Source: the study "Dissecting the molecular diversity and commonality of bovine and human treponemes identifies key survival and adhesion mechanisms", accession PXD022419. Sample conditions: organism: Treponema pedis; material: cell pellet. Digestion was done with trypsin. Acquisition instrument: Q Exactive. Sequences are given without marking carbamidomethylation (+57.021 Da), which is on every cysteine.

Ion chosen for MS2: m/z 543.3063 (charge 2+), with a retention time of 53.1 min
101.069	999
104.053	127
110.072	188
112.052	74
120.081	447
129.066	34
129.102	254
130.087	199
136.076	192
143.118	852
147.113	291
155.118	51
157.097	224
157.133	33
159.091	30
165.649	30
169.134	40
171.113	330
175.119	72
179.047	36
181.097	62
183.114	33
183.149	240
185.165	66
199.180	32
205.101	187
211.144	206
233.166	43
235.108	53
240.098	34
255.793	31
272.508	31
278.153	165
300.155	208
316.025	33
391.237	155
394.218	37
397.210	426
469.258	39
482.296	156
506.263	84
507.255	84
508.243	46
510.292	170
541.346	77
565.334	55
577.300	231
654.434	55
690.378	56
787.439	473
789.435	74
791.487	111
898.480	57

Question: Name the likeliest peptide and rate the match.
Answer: GLQPLADLMK (prob. 99%)

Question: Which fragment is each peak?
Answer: M immonium at 104.053 | y1-H2O at 129.102 | y1-NH3 at 130.087 | a2 at 143.118 | y1 at 147.113 | b2 at 171.113 | y2 at 278.153 | int LAD at 300.155 | y3 at 391.237 | y7++ at 394.218 | int PLAD at 397.210 | y4 at 506.263 | int PLADL at 510.292 | y5 at 577.300 | y7 at 787.439

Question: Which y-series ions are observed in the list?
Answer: y1, y2, y3, y4, y5 and y7.

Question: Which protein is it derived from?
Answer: RNA-binding transcriptional accessory protein (FUT82_00330, A0A0B7GXM5, Treponema phagedenis), residues 134 to 143 (shared; other genes: 1).

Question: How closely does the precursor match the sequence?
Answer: The error is +2.7 ppm, given a calculated m/z of 543.3048.